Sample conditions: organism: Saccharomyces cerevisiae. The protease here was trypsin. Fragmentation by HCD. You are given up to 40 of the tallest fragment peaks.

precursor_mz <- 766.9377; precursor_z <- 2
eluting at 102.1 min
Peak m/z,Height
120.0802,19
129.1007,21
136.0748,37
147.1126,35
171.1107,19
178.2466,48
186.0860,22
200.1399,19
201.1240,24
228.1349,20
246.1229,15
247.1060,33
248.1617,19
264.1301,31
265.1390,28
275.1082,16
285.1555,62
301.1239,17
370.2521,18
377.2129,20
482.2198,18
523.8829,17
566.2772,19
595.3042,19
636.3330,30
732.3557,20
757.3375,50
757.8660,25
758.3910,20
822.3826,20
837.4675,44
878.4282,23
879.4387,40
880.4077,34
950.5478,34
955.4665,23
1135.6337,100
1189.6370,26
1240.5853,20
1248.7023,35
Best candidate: VANLGQITDYLVVK
Chance of being right: 90%
Modified residues: none
Formula: C70H117N17O21
Share of listed intensity explained: 34%
Bond coverage: 6 of 13
Stretches of unproven order: V1-A2, G5-Q6, T8-V13
Peak labels: 1135.6337: y10; 285.1555: b3; 837.4675: y7; 136.0748: Imm-Y; 1248.7023: y11; 147.1126: y1; 950.5478: y8; 129.1007: y1-H2O; 171.1107: b2